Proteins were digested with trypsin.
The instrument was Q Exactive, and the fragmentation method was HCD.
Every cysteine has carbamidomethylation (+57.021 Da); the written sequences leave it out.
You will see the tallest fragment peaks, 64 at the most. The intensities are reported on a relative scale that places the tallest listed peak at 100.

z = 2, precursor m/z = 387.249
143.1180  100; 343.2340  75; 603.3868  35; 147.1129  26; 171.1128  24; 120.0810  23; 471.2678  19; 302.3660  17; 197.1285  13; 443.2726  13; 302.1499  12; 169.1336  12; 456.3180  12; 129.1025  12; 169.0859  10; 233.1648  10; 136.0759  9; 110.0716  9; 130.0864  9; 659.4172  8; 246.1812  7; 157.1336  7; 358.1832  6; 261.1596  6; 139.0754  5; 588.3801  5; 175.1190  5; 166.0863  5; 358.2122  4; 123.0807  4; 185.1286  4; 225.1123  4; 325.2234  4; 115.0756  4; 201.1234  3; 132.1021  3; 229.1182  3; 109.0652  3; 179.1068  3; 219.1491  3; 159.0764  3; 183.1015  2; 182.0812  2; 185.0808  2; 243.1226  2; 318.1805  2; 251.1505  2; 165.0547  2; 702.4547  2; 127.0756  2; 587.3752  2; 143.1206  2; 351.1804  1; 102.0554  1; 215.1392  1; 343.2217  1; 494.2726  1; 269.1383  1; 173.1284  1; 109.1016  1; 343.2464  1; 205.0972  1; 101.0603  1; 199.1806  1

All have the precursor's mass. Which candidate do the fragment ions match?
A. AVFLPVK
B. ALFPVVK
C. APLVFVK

A.

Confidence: confident
Interpreted peaks: 143.1180 a2+, 343.2340 y3+, 603.3868 y5+, 147.1129 y1+, 171.1128 b2+, 120.0810 imm. F, 197.1285 PV internal, 169.1336 PV-CO internal, 456.3180 y4+, 129.1025 y1-H2O+, 233.1648 FL-CO internal, 130.0864 y1-NH3+, 246.1812 y2+, 261.1596 FL internal, 358.2122 FLP internal, 325.2234 y3-H2O+, 318.1805 b3+, 702.4547 y6+, 343.2217 y6-NH3++